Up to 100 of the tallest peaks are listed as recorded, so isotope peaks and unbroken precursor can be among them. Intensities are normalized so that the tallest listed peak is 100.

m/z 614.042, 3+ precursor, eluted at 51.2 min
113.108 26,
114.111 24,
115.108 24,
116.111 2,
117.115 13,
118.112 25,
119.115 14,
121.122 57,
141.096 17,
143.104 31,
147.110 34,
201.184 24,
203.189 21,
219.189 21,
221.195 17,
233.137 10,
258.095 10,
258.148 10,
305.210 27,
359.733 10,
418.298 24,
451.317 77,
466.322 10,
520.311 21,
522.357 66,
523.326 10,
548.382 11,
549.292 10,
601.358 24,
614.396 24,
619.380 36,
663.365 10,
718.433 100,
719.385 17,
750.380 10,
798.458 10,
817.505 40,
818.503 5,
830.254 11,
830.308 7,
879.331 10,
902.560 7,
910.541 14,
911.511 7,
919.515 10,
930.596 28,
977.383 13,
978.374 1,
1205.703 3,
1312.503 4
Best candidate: (+304.21)-QSVVVLMGSLAK(+304.21)
Confidence: 99%
Modified residues: an iTRAQ 8-plex tag on the N-terminus and an iTRAQ 8-plex tag on K12
Molecular formula: C68[13C]14H146N20[15N]2O22S
Calculated mass: 1839.1113 Da
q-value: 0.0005
Protein match: Stalled ribosome sensor GCN1 (GCN1, Q92616)
Organism: Homo sapiens
Observed mass: 1839.104 Da
Assignments: b4 at 718.433, y1 at 451.317, y2 at 522.357, reporter at 121.122, b5 at 817.505, b3 at 619.380, b6 at 930.596, reporter at 113.108, reporter at 118.112, reporter at 115.108, b3-H2O at 601.358, reporter at 114.111, b2 at 520.311, reporter at 119.115, y6 at 910.541, reporter at 117.115, int. GSL at 258.148, b5 M+1 at 818.503, b9 at 1205.703, reporter at 116.111

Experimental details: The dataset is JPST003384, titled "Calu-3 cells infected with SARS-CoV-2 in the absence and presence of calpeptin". The material is from Homo sapiens. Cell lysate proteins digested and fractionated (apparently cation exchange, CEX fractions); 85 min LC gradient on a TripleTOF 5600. The sample: strain: Calu-3; material: cells. Protease used: trypsin. Acquisition was done on TripleTOF 5600.